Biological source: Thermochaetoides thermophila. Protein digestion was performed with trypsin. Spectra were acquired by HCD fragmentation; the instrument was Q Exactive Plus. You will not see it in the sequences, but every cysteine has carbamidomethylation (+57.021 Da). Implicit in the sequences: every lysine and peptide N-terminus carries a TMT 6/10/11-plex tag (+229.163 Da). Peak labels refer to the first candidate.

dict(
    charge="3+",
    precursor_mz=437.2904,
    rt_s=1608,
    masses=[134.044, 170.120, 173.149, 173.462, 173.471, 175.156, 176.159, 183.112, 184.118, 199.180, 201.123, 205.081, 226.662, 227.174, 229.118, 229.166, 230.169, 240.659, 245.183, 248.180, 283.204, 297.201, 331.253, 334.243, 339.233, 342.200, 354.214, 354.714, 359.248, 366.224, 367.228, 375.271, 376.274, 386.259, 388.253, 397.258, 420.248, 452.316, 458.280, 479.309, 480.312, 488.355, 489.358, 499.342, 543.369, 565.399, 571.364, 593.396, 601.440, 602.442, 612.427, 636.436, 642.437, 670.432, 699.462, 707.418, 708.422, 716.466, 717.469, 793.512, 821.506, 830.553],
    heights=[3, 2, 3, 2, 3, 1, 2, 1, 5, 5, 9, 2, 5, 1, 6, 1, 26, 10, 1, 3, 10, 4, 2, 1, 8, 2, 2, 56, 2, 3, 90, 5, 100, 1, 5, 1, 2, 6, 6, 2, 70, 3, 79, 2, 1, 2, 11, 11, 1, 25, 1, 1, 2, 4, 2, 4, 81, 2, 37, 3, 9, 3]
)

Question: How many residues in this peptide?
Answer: 7 residues in total.

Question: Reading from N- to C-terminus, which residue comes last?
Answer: Lysine, symbol K.

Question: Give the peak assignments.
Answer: 184.118 -> b1++, 199.180 -> internal-LL-CO, 201.123 -> internal-LD-CO, 227.174 -> internal-LL, 229.118 -> internal-LD, 230.169 -> whole tag, 240.659 -> b2++, 245.183 -> y2++, 297.201 -> b3++, 339.233 -> a1+, 342.200 -> internal-LLD, 354.714 -> b4++, 359.248 -> y1-NH3+, 367.228 -> b1+, 376.274 -> y1+, 452.316 -> a2+, 480.312 -> b2+, 489.358 -> y2+, 565.399 -> a3+, 593.396 -> b3+, 602.442 -> y3+, 699.462 -> y4-H2O+, 708.422 -> b4+, 717.469 -> y4+, 793.512 -> a5+, 821.506 -> b5+, 830.553 -> y5+

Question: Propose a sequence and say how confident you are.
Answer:
1. HLLDLLK - 99%

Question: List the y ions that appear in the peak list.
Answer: y1, y2, y3, y4 and y5.